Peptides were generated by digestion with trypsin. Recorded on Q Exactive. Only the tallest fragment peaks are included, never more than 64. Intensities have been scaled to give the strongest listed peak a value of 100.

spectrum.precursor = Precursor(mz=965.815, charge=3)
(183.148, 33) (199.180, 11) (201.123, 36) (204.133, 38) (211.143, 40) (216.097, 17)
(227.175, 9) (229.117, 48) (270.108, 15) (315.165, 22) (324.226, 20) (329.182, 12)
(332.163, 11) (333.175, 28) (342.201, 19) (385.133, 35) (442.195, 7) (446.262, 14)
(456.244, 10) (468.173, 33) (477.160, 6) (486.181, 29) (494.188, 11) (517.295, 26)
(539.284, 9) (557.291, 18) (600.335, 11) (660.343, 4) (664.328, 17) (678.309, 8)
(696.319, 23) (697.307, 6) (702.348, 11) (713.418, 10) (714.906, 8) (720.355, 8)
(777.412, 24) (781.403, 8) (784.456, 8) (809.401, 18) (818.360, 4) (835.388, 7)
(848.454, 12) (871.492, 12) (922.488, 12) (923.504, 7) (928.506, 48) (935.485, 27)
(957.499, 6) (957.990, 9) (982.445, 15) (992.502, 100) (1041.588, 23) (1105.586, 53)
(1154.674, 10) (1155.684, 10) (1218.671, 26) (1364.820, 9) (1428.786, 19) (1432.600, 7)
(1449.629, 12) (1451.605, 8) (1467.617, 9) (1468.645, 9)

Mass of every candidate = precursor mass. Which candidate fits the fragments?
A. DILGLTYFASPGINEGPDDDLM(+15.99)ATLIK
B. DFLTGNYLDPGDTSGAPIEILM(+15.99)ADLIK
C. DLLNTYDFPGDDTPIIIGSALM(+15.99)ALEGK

DLLNTYDFPGDDTPIIIGSALM(+15.99)ALEGK, candidate C. Matched b and y ions stand at 3 for A, 0 for B and 21 for C.

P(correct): 99%
Peak assignments: internal PI-CO = 183.148, internal LL-CO = 199.180, a2 = 201.123, y2 = 204.133, internal PI = 211.143, internal NT = 216.097, internal LL = 227.175, b2 = 229.117, internal PGD = 270.108, y3-H2O = 315.165, internal PII = 324.226, internal LNT = 329.182, internal ALM(+15.99) = 332.163, y3 = 333.175, b3 = 342.201, internal PGDD = 385.133, y4 = 446.262, b4 = 456.244, internal PGDDT = 486.181, internal NTYD = 494.188, y5 = 517.295, b5-H2O = 539.284, b5 = 557.291, y6-CH4SO = 600.335, y6 = 664.328, b6-H2O = 702.348, y7-CH4SO = 713.418, y14++ = 714.906, b6 = 720.355, y7 = 777.412, y8-CH4SO = 784.456, b7-NH3 = 818.360, b7 = 835.388, y8 = 848.454, y10-CH4SO = 928.506, y9 = 935.485, y19++ = 957.499, b8 = 982.445, y10 = 992.502, y11-CH4SO = 1041.588, y11 = 1105.586, y12-CH4SO = 1154.674, y12-CH4SO isotope = 1155.684, y12 = 1218.671, b13-H2O = 1449.629, b13 = 1467.617